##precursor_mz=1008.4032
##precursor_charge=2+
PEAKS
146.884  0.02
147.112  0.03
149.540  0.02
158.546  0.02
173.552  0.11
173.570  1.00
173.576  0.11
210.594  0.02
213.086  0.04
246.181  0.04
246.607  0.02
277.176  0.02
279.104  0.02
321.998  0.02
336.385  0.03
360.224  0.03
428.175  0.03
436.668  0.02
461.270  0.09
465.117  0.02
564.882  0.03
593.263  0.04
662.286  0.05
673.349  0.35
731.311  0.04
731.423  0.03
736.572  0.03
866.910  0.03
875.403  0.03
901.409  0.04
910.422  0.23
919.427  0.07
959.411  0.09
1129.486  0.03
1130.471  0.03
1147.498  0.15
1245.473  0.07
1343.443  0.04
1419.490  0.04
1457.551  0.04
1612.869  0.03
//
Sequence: DASRYS(+79.97)S(+79.97)TISDPDTNVK
Match probability: 55%
Alternatives: DASRYS(+79.97)ST(+79.97)ISDPDTNVK (20%); DASRYSS(+79.97)T(+79.97)ISDPDTNVK (5%); DASRYS(+79.97)STIS(+79.97)DPDTNVK (5%)
Localization is not certain.
Fragment annotation for the first candidate: 147.112 is y1, 246.181 is y2, 360.224 is y3, 461.270 is y4, 673.349 is y6, 875.403 is y8, 593.263 is b5, 1343.443 is b11, 662.286 is b6-H3PO4, 1245.473 is b11-H3PO4, 1457.551 is b13-H3PO4, 959.411 is precursor-H3PO4²⁺, 428.175 is PDTN internal

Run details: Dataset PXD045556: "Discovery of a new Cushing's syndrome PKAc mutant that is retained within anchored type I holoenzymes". The study's record names Escherichia coli and Homo sapiens. Experimental condition: material: purified recombinant PKA catalytic subunit; genotype: PKAc W196G; method: nano-LC C18, Orbitrap Fusion, HCD DDA.